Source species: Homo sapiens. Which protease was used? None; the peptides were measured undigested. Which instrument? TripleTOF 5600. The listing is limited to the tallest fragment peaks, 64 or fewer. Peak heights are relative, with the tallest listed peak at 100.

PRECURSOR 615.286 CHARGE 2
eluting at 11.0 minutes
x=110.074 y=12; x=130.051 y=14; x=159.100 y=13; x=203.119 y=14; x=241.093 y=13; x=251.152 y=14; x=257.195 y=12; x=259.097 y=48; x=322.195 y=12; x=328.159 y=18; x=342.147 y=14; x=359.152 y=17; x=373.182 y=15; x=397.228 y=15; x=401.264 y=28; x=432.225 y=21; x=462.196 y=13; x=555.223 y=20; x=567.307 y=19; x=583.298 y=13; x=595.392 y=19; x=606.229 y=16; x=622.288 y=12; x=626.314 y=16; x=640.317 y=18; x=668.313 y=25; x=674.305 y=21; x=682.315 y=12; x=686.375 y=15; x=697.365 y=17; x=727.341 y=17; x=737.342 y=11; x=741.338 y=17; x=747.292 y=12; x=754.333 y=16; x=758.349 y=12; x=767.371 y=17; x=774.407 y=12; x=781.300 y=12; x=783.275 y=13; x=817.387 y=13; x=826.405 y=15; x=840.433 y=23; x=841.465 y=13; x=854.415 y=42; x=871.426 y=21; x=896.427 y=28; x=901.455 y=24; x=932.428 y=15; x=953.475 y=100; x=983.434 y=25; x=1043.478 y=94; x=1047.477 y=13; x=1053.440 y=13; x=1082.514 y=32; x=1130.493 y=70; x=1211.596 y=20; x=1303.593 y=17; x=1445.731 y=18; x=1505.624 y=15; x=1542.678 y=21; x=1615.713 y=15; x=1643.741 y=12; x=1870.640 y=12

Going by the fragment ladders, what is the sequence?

Precursor: m/z 615.286; charge: 2+; neutral mass: 1228.557 Da.

For the y series, read from the C-terminus and start from water plus a proton (19.018):
y 626.314: +607.296 = an open gap
y 697.365: +71.051 = A
y 871.426: +174.061 = a gap that could be A + C, or S + S
y 1043.478: +172.052 = a gap that could be D + G
y 1130.493: +87.015 = S
The whole peptide (MH+) lies 99.07 above the last y ion, matching V

Stepping through the b ions from the N-terminus, beginning from a proton (1.007):
b 359.152: +358.145 = an open gap
b 854.415: +495.263 = an open gap
b 953.475: +99.060 = V
b 1082.514: +129.039 = E
Remaining mass between the last b ion and MH+ - H2O: 129.04 = E

b 854.415 plus y 626.314 differs from the neutral mass plus two protons by 250.16 = a gap that could be H + L/I

So far the sequence reads VS<gap 172.052><gap 174.061>A<gap 250.16>VEE, with masses in place of the unread parts.

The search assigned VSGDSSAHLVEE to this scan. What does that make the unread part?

GD accounts for the 172.052 gap (calc. 172.048).
SS accounts for the 174.061 gap (calc. 174.064).
HL accounts for the 250.16 gap (calc. 250.143).
Whole peptide: calculated 1228.557 Da, measured 1228.557.

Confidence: high, 99%
What each peak is:
m/z 110.074: immonium H
m/z 130.051: y1-18
m/z 259.097: y2-18
m/z 322.195: internal-AHL
m/z 359.152: b4
m/z 626.314: y5
m/z 697.365: y6
m/z 741.338: b8
m/z 826.405: a9
m/z 854.415: b9
m/z 871.426: y8
m/z 953.475: b10
m/z 1043.478: y10
m/z 1082.514: b11
m/z 1130.493: y11